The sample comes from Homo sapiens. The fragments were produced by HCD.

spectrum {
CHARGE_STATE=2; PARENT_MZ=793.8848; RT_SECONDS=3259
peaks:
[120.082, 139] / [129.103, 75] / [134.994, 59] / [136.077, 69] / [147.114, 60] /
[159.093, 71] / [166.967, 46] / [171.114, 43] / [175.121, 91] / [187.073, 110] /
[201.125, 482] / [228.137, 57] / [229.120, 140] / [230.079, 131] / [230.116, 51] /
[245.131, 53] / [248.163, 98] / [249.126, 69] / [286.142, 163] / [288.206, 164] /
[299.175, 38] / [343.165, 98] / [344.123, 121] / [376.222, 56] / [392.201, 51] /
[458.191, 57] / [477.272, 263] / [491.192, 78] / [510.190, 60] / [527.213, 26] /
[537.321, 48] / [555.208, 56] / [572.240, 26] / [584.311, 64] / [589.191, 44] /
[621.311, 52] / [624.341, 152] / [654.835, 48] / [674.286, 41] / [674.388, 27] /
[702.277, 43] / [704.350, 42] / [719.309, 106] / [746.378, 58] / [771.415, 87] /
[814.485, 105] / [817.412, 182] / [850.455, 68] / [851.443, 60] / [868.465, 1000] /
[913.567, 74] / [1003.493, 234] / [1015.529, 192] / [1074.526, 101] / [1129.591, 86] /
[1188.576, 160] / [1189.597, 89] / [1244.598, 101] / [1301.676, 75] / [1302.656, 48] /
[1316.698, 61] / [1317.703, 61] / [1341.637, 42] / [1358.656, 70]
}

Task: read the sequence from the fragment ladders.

Precursor neutral mass is 1585.755 Da (m/z 793.8848, charge state 2+).

The y series is read from the C-terminus and starts from water plus a proton (19.018):
y1 147.114: +128.096 = K
y2 248.163: +101.049 = T
y3 376.222: +128.059 = Q
y4 477.272: +101.050 = T
y5 624.341: +147.069 = F
y6 771.415: +147.074 = F
y7 868.465: +97.050 = P
y8 1015.529: +147.064 = F
y9 1129.591: +114.062 = N
y11 1358.656: +229.065 = a gap that fits D + N (order open)
How far from the last y ion to MH+? 228.11 = a gap that fits D + L/I, or E + V, or M + P (order open)

b series (read from the N-terminus; start 1.007, a proton):
b2 229.120: +228.113 = a gap that fits D + L/I, or E + V, or M + P (order open)
b3 343.165: +114.045 = N
b4 458.191: +115.026 = D
b5 572.240: +114.049 = N
b6 719.309: +147.069 = F

Partial sequence: {228.113}NDNFPFFTQTK.

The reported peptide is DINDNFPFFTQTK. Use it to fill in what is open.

228.113: DI, 228.111 by calculation
Its calculated mass is 1585.741 Da, and the precursor gives 1585.755.

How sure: 0.99
Fragment assignments:
  147.11 y1+
  248.16 y2+
  376.22 y3+
  477.27 y4+
  624.34 y5+
  771.42 y6+
  868.47 y7+
  1015.53 y8+
  1129.59 y9+
  1244.60 y10+
  1358.66 y11+
  229.12 b2+
  343.17 b3+
  458.19 b4+
  572.24 b5+
  719.31 b6+
  129.10 y1-H2O+
  850.46 y7-H2O+
  851.44 y7-NH3+
  1341.64 y11-NH3+
  555.21 b5-NH3+
  702.28 b6-NH3+
  201.13 a2+
  228.14 int. IN
  230.08 int. ND
  230.12 int. TQ
  245.13 int. FP
  249.13 int. FT
  344.12 int. NDN
  392.20 int. FPF
  491.19 int. NDNF
  621.31 int. PFFTQ
  120.08 imm. F